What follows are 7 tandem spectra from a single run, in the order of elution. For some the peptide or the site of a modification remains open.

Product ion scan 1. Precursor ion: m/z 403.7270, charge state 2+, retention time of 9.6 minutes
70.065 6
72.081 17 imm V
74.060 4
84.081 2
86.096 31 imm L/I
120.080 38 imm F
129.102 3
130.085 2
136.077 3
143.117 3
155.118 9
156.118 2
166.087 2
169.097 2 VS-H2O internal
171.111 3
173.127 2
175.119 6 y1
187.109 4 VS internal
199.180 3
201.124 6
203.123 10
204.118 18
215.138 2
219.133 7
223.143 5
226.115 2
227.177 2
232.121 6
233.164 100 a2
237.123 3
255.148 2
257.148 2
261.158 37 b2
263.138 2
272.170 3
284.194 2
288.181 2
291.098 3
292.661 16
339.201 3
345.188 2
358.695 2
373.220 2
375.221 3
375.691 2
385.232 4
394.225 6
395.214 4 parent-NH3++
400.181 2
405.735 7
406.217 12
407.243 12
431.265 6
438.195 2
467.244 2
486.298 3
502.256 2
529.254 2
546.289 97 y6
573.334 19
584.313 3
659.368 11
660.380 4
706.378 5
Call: IFVSGAGR (25%); alternatively other (75%)

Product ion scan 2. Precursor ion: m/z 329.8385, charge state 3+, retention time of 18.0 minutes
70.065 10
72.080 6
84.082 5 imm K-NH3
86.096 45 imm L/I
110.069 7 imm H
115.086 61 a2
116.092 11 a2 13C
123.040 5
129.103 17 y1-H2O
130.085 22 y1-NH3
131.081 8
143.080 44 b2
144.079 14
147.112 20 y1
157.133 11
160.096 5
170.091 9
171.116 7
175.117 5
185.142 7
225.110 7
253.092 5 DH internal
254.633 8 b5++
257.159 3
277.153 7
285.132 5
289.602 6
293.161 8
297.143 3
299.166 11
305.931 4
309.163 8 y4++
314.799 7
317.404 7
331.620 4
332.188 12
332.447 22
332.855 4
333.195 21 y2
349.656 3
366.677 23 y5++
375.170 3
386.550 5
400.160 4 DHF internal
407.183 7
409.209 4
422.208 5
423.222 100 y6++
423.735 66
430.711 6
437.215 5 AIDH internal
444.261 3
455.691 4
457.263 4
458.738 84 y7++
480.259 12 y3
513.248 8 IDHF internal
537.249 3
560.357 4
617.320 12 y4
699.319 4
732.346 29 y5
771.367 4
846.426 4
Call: AAIDHFWK (99%)
PTMs: none

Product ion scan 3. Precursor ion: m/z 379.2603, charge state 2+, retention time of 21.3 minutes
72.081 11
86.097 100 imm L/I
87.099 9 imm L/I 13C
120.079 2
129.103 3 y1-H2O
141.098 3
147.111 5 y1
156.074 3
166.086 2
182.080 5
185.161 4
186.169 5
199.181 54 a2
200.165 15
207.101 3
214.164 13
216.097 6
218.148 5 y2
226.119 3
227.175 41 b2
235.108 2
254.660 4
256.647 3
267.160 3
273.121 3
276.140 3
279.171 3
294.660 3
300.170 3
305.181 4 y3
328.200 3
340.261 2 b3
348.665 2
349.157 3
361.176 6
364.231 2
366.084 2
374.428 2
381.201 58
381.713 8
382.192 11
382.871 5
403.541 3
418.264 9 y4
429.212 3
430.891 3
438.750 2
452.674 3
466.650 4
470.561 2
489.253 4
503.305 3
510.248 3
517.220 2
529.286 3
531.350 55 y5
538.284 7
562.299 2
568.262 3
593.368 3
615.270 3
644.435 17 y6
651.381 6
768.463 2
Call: ILLISAK (99%)
PTMs: none

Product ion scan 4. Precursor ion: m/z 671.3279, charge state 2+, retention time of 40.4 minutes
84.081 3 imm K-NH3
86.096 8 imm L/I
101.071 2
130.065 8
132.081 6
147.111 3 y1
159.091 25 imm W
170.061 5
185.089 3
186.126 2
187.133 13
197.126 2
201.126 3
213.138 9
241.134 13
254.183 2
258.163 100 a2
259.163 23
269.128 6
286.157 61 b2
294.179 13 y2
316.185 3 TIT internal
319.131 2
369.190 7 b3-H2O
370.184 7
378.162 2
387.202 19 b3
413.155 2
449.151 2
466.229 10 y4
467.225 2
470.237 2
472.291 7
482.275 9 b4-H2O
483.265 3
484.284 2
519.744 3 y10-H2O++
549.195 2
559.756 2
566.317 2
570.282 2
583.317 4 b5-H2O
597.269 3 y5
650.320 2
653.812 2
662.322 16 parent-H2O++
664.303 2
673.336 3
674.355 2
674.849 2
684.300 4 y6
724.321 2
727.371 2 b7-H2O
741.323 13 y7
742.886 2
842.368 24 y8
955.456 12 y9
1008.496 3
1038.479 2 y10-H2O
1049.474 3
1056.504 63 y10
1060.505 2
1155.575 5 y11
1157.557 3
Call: WVTITGSMGDFK (99%)
PTMs: none

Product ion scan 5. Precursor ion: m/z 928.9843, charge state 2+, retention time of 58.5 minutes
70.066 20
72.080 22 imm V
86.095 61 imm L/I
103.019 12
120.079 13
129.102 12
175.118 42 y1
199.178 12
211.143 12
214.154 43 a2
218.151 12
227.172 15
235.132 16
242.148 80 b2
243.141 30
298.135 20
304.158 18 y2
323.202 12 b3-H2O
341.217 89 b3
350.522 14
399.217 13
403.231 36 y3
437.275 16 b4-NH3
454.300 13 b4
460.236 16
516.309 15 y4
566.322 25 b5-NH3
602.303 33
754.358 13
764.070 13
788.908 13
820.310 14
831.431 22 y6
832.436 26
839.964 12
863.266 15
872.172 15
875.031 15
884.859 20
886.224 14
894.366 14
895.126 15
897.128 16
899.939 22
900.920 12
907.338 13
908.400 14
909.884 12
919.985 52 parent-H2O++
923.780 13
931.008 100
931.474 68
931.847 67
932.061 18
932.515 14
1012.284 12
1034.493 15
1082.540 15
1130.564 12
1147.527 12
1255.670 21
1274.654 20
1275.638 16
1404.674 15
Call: QLVLEDQTVEWIVER (99%)
PTMs: none

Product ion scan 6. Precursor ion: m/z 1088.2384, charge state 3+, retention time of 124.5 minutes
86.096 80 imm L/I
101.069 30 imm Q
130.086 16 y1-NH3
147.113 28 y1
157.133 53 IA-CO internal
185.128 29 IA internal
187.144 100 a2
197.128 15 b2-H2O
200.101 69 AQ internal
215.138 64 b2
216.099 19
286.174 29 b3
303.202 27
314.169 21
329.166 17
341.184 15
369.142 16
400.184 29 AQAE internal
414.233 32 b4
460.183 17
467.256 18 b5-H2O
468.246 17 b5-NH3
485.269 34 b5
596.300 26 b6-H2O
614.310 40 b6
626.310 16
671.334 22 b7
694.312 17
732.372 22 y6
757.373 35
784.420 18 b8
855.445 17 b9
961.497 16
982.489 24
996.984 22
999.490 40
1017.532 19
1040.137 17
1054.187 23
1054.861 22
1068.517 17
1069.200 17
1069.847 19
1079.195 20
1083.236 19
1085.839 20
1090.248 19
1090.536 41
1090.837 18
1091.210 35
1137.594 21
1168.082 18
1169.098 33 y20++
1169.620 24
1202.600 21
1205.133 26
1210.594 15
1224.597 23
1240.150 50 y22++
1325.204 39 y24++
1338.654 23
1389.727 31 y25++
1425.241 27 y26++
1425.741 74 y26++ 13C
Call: TIAQAEGLAAMDIVIDHVIEIVVEDEEIVK (90%)
PTMs: none

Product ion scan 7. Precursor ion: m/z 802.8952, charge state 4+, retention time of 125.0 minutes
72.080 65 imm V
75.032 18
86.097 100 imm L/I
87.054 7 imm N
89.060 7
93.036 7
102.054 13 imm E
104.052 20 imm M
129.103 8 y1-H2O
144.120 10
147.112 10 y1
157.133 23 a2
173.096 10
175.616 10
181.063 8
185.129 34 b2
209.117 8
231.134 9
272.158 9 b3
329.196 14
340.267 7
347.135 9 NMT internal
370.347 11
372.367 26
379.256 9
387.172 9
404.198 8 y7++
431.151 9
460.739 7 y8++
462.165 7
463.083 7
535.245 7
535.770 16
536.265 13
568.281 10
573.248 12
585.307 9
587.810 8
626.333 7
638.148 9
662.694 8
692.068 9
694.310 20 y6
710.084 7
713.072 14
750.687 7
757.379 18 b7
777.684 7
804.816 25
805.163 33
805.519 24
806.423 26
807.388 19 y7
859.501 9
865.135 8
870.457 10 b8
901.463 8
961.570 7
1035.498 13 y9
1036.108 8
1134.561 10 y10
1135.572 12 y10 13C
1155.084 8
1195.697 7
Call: AISQEDILEAVSNMTVMEIVDLISAMEEK (90%)
PTMs: none

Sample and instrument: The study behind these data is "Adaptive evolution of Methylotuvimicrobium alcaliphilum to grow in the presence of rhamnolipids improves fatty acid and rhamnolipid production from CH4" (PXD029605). The sample analysed here came from Methylotuvimicrobium alcaliphilum 20Z. The study asks how a Methylotuvimicrobium alcaliphilum strain adapted by laboratory evolution to tolerate rhamnolipids differs from its parent when grown on methane without rhamnolipids. The wild-type and adapted (DASS) strains were grown in triplicate in Pi medium under methane–air, and cells were harvested at 24 and 48 h for whole-proteome analysis. Proteomic results were combined with metabolite and fatty acid measurements. Sample conditions: material: cells; medium: Pi medium with methane. The protein sample was treated with trypsin for digestion. MS instrument: 6550 iFunnel Q-TOF LC/MS.